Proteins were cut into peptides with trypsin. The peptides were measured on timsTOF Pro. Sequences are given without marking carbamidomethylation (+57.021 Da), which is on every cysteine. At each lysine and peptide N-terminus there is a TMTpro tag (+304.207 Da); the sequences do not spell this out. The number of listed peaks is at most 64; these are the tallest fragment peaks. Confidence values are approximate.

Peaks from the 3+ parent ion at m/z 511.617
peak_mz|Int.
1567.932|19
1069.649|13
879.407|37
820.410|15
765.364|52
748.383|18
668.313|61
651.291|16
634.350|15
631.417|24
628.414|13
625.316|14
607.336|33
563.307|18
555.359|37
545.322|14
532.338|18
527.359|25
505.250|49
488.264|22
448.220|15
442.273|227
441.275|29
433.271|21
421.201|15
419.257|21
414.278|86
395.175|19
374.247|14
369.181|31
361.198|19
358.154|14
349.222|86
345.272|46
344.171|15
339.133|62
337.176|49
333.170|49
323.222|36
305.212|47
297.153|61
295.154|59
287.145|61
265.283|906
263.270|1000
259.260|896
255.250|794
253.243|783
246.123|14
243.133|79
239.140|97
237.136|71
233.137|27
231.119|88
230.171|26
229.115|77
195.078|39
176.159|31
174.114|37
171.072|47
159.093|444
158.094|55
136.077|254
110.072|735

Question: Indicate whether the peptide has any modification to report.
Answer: No, nothing to report.

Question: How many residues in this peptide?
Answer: It has 10 residues.

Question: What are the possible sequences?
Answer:
* HLVNPYGSWR	99%

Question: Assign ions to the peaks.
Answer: Imm-H 110.072 | Imm-Y 136.077 | y1-NH3 158.094 | Imm-W 159.093 | tag ion 305.212 | y2-NH3 344.171 | y2 361.198 | a1 414.278 | b1 442.273 | y4 505.250 | a2 527.359 | b2 555.359 | y5-NH3 651.291 | y5 668.313 | y6 765.364 | y7 879.407